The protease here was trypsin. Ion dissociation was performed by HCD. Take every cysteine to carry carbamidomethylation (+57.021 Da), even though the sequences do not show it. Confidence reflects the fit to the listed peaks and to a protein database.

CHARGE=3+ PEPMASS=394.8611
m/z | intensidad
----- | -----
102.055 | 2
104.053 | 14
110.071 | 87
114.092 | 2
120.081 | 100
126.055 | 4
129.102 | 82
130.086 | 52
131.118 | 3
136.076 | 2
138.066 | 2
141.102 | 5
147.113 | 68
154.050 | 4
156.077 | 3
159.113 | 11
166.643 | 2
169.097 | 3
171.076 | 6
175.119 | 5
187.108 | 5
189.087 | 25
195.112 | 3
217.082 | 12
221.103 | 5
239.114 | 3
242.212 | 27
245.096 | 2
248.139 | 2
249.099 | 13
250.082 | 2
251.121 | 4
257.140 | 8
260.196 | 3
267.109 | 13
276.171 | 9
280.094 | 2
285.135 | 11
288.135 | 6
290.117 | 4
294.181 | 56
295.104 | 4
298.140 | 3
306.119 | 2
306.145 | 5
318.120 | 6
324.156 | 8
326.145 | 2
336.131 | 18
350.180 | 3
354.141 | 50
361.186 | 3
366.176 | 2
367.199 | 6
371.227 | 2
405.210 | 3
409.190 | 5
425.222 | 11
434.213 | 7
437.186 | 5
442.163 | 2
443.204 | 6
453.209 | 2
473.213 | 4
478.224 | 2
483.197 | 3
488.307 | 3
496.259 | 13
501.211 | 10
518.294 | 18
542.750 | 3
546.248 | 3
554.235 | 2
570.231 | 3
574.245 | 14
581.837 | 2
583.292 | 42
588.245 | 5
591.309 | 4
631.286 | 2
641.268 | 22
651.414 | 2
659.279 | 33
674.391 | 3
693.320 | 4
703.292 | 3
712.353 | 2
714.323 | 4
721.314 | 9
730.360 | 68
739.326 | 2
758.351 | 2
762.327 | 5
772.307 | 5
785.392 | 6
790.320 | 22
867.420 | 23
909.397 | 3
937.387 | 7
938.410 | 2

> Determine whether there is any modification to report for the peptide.
No, none to report.

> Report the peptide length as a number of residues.
10 amino acid residues.

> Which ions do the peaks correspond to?
147.113 → y1 +K
294.181 → y2 +F
425.222 → y3 +M
496.259 → y4 +A
583.292 → y5 +S
730.360 → y6 +F
867.420 → y7 +H
434.213 → y7^2
187.108 → b2 +VS
453.209 → b4 +EH
758.351 → b7 +FSA
129.102 → y1-18
130.086 → y1-17
276.171 → y2-18
712.353 → y6-18
169.097 → b2-18
298.140 → b3-18
159.113 → a2
189.087 → internal-SE-28
217.082 → internal-SE
239.114 → internal-EH-28
249.099 → internal-EH-18
257.140 → internal-HF-28
267.109 → internal-EH
285.135 → internal-HF
288.135 → internal-FSA-18
290.117 → internal-SAM
306.145 → internal-FSA
336.131 → internal-SEH-18
354.141 → internal-SEH
437.186 → internal-FSAM
443.204 → internal-HFSA
501.211 → internal-SEHF
102.055 → immonium E
104.053 → immonium M
110.071 → immonium H
120.081 → immonium F

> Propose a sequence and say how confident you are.
VSEHFSAMFK
Chance of being right: 99%

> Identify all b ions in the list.
b2, b4 and b7.

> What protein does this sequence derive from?
Tubulin beta-1 chain (TUBB1, Q9H4B7), residues 381 to 390.